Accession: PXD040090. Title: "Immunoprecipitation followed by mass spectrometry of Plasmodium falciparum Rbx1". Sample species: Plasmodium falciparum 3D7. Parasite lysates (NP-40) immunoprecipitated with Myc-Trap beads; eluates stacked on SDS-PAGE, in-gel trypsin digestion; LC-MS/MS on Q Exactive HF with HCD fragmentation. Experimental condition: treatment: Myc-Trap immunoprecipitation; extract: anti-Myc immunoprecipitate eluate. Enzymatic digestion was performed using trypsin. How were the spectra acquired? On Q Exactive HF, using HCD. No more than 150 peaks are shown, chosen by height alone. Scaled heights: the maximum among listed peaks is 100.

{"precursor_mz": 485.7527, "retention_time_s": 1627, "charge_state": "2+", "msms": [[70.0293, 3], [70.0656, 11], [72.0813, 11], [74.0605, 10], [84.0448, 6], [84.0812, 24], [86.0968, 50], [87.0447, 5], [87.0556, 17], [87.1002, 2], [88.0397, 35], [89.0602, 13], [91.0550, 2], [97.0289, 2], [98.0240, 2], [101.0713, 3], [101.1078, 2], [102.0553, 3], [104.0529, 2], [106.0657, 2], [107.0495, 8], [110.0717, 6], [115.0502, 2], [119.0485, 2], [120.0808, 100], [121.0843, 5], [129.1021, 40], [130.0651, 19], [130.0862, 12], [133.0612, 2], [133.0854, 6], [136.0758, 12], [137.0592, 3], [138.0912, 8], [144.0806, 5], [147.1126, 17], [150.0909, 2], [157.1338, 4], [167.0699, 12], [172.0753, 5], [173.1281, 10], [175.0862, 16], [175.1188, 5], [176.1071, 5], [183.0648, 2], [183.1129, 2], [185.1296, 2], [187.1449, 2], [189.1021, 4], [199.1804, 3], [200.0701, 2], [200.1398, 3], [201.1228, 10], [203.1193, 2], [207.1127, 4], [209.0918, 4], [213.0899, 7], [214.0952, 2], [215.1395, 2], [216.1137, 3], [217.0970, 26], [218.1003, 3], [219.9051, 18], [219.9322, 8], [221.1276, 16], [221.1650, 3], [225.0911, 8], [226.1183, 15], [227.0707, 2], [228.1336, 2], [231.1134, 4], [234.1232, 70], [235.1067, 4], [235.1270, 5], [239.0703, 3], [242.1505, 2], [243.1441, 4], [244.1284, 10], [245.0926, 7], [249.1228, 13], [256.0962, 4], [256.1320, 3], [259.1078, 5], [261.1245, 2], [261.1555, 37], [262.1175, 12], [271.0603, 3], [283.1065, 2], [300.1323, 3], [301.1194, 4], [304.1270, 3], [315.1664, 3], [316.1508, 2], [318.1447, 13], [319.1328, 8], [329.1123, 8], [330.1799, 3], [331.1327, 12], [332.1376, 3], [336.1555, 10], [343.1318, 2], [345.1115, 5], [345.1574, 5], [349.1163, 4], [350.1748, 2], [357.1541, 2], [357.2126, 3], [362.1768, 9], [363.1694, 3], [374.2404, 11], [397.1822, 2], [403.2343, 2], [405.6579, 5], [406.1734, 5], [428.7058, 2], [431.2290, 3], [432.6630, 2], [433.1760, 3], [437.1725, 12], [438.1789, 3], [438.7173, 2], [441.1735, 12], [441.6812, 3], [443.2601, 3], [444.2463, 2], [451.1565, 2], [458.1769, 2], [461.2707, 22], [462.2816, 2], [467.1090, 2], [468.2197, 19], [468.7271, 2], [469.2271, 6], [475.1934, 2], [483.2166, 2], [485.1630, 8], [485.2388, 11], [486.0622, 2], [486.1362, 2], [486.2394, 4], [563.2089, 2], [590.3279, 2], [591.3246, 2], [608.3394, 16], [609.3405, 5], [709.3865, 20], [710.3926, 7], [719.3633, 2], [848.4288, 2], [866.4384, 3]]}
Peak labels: 74.0605 = Imm-T, 84.0812 = Imm-K-NH3, 86.0968 = Imm-L/I, 87.0556 = a1, 87.1002 = Imm-L/I isotope, 101.1078 = Imm-K, 120.0808 = Imm-F, 121.0843 = Imm-F isotope, 129.1021 = y1-H2O, 130.0862 = y1-NH3, 147.1126 = y1, 234.1232 = a2, 235.1270 = a2 isotope, 243.1441 = y2-H2O, 244.1284 = y2-NH3, 245.0926 = b2-NH3, 261.1555 = y2, 262.1175 = b2, 315.1664 = internal SLN, 318.1447 = internal TFS-H2O, 336.1555 = internal TFS, 345.1574 = b3-H2O, 357.2126 = y3-NH3, 363.1694 = b3, 374.2404 = y3, 443.2601 = y4-H2O, 444.2463 = y4-NH3, 461.2707 = y4, 590.3279 = y5-H2O, 608.3394 = y5, 609.3405 = y5 isotope, 709.3865 = y6, 710.3926 = y6 isotope
Likeliest peptide: NFTFSLNK, 0.99
Calculated mass: 969.4920 Da; Precursor error: -1.2 ppm; Share of listed intensity explained: 46%; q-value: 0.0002; Protein: Nucleoside transporter 1 (NT1, Q8IDM6); Protein positions: 304-311; Protein's organism: Plasmodium falciparum; Observed mass: 969.491 Da